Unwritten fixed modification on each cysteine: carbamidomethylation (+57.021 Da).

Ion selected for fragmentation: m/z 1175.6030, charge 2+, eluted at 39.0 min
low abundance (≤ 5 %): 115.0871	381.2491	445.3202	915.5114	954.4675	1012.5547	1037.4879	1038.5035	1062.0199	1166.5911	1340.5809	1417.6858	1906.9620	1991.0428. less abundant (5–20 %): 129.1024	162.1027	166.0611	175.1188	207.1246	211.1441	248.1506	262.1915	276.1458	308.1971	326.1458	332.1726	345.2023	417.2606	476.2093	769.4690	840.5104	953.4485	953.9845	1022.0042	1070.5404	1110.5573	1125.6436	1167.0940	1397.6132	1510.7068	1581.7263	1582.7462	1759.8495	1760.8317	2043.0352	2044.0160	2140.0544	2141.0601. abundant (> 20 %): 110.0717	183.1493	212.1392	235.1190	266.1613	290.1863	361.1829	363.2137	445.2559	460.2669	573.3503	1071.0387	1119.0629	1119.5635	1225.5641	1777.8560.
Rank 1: LPPHKPVALGN[Deamidated]GMSSFQLNGER
Estimated probability: 0.98
Runners-up: none found
PTMs: deamidation on N11
Chemical formula: C103H164N30O31S
Monoisotopic mass: 2349.1900 Da
Mass error: +0.6 ppm
Backbone bonds with an ion: 12 of 21
From protein: Mitogen-activated protein kinase kinase kinase kinase 3 (MAP4K3, Q8IVH8)
Position in protein: 483-504
Measured neutral mass: 2349.191 Da
Order taken from the database: P6-V7, G12-N19, G20-E21
What each peak is: 110.0717: immonium H | 175.1188: y1 | 183.1493: a2 | 207.1246: internal-PH-CO | 211.1441: b2 | 235.1190: internal-PH | 266.1613: internal-HK | 290.1863: b3-H2O | 308.1971: b3 | 332.1726: internal-PPH | 361.1829: y3 | 363.2137: internal-PHK | 381.2491: internal-PVAL | 417.2606: a4 | 445.2559: b4 | 460.2669: internal-PPHK | 573.3503: b5 | 769.4690: b7 | 840.5104: b8 | 1022.0042: y19++ | 1062.0199: y20-NH3++ | 1070.5404: y20++ | 1071.0387: y20++ isotope | 1110.5573: y21-NH3++ | 1119.0629: y21++ | 1119.5635: y21++ isotope | 1125.6436: b11 | 1166.5911: prec-H2O++ | 1167.0940: prec-NH3++ | 1225.5641: y11 | 1340.5809: y12 | 1397.6132: y13 | 1510.7068: y14 | 1581.7263: y15 | 1759.8495: y17-H2O | 1760.8317: y17-NH3 | 1777.8560: y17 | 2140.0544: y20 | 2141.0601: y20 isotope

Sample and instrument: Derived from Homo sapiens. Digested with trypsin. The fragmentation method was HCD.